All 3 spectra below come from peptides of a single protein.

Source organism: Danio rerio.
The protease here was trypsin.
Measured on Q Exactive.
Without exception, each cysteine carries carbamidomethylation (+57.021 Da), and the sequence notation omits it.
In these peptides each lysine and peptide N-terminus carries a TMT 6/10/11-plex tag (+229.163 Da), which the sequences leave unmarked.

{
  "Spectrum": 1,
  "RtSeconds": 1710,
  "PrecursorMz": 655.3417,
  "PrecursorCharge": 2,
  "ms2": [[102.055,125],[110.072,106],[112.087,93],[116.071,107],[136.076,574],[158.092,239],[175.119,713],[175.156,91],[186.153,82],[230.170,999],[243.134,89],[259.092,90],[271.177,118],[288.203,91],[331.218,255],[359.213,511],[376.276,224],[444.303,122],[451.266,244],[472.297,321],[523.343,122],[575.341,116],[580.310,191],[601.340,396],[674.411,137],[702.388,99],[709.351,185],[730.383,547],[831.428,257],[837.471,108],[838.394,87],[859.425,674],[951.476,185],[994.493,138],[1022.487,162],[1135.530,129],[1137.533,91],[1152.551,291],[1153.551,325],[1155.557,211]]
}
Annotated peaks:
102.055	imm(E)
112.087	imm(R-NH3)
136.076	imm(Y)
158.092	y1-NH3
175.119	y1
230.170	tag ion
243.134	internal LE
259.092	internal EE
271.177	y2-NH3
288.203	y2
331.218	a1
359.213	b1
444.303	a2
451.266	y3
472.297	b2
580.310	y4
601.340	b3
702.388	a4
709.351	y5
730.383	b4
831.428	a5
838.394	y6
859.425	b5
951.476	y7
994.493	a6
1022.487	b6
Interpretation: ELEEEYLR
ID confidence: very strong

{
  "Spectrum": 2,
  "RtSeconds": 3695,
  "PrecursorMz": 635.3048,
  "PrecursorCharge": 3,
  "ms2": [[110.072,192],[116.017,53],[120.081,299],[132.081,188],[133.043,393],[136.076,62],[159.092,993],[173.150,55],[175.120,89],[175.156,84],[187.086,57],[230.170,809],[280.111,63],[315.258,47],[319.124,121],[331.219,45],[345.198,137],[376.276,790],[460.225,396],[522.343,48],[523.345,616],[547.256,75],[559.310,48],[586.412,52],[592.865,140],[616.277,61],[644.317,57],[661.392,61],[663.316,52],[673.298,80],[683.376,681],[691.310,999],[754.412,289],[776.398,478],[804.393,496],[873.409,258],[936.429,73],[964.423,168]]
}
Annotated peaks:
120.081	imm(F)
133.043	imm(C(cam))
159.092	imm(W)
230.170	tag ion
345.198	b1
376.276	y1
460.225	b2
523.345	y2
547.256	b3
616.277	b4-H2O
663.316	a5
673.298	b5-H2O
683.376	y3
691.310	b5
754.412	y4
776.398	a6
804.393	b6
936.429	a7
964.423	b7
Interpretation: DDSSGICWACFK
ID confidence: very strong

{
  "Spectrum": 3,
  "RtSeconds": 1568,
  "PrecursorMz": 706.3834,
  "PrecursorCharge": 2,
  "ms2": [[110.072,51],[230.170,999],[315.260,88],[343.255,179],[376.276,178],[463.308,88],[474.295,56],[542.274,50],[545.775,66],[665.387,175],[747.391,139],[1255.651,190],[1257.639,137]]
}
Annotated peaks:
230.170	tag ion
315.260	a1
343.255	b1
376.276	y1
463.308	y2
474.295	b2
665.387	y4
747.391	b5
Interpretation: IMTGDAMSK
ID confidence: very strong

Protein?
Coactosin-like protein (cotl1, Q6PFT7).

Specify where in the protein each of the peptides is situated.
DDSSGICWACFK (19-30), IMTGDAMSK (64-72), ELEEEYLR (119-126).

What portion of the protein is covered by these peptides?
The protein has 142 residues and they cover 29 of them (20%).